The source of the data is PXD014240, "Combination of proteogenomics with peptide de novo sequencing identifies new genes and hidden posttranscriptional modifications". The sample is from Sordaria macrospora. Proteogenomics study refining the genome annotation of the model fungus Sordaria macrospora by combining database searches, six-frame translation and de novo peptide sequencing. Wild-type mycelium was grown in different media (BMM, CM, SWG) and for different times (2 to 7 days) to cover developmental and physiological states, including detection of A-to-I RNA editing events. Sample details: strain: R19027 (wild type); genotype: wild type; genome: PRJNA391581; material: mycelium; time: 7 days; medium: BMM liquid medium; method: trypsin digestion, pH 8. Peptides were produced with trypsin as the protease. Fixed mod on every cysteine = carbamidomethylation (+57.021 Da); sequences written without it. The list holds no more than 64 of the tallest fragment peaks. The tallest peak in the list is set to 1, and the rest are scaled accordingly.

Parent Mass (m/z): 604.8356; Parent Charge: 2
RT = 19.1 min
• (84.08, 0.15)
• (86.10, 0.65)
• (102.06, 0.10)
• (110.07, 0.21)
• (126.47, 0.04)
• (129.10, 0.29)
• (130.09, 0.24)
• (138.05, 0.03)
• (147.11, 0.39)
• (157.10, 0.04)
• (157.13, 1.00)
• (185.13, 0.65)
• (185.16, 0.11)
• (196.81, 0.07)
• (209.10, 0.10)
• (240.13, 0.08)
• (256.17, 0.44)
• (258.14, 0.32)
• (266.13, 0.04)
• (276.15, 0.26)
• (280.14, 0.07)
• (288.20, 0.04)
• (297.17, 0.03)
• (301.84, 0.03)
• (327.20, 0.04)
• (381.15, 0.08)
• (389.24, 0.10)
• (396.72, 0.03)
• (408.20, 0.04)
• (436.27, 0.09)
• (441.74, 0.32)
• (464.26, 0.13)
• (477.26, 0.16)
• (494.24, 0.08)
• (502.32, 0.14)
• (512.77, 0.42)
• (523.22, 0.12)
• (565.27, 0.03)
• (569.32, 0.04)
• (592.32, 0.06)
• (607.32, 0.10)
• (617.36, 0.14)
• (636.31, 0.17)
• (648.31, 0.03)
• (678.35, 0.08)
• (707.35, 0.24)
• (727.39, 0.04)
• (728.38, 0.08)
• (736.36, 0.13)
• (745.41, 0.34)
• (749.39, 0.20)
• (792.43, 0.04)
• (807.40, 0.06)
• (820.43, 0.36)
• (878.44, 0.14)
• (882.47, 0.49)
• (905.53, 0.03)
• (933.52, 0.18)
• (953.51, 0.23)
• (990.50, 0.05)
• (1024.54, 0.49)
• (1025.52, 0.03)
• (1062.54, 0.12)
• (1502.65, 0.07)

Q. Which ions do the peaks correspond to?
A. 157.13 = a2 | 185.13 = b2 | 86.10 = immonium L/I | 1024.54 = y9 | 882.47 = y7 | 256.17 = b3 | 512.77 = y9 2+ | 147.11 = y1 | 820.43 = b8 | 745.41 = y6 | 441.74 = y7 2+ | 258.14 = y2-H2O | 129.10 = y1-H2O | 276.15 = y2 | 130.09 = y1-NH3 | 707.35 = b7 | 953.51 = y8 | 110.07 = immonium H | 933.52 = b9 | 477.26 = y8 2+ | 84.08 = immonium K-NH3 | 617.36 = y5 | 502.32 = y4 | 464.26 = b5 | 102.06 = immonium E | 209.10 = AH internal | 389.24 = y3 | 436.27 = a5 | 728.38 = y6-NH3 | 494.24 = HQDL internal | 381.15 = HQD internal | 280.14 = AAH internal | 592.32 = b6 | 727.39 = y6-H2O | 266.13 = HQ internal | 408.20 = AAHQ internal | 569.32 = y10 2+ | 327.20 = b4

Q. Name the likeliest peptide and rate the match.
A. AIAAHQDLLEK [near certain, 99%]

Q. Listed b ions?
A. b2, b3, b4, b5, b6, b7, b8 and b9.

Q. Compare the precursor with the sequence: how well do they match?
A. Calc. m/z 604.8353, error +0.5 ppm.